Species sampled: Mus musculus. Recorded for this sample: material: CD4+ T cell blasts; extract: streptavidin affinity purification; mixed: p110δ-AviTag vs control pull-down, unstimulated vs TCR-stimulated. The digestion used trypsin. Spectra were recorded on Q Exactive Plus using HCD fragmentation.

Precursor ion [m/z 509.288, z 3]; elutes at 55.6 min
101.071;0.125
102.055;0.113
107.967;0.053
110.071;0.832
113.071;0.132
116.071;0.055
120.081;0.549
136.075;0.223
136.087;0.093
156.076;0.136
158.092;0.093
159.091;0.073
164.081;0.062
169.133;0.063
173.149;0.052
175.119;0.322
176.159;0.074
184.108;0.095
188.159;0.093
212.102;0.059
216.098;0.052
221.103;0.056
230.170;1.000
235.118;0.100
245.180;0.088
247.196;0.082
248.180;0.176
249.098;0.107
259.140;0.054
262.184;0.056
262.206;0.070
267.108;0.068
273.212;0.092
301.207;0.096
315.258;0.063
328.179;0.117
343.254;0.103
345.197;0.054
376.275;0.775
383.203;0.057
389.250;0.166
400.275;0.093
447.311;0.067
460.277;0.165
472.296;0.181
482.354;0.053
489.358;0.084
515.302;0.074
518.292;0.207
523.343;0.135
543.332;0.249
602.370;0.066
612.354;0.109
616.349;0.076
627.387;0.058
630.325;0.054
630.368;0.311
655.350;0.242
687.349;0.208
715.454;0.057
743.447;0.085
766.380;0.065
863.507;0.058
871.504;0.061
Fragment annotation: 101.071 immonium Q, 102.055 immonium E, 110.071 immonium H, 158.092 y1-NH3, 175.119 y1, 230.170 whole tag, 259.140 y2-NH3, 315.258 a1, 328.179 y5 2+, 343.254 b1, 383.203 y6-H2O 2+, 389.250 y3, 472.296 b2, 518.292 y4, 543.332 b3, 602.370 a4, 612.354 b4-H2O, 630.368 b4, 655.350 y5, 715.454 a5, 743.447 b5, 766.380 y6-NH3, 871.504 b6
Peptide call: [TMT6plex]-IEASLQHEITR, 99%
Monoisotopic mass: 1524.8463 Da
Explained intensity: 49%
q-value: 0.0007
Organism: Mus musculus
Measured neutral mass: 1524.842 Da
Stretches of unproven order: I9-T10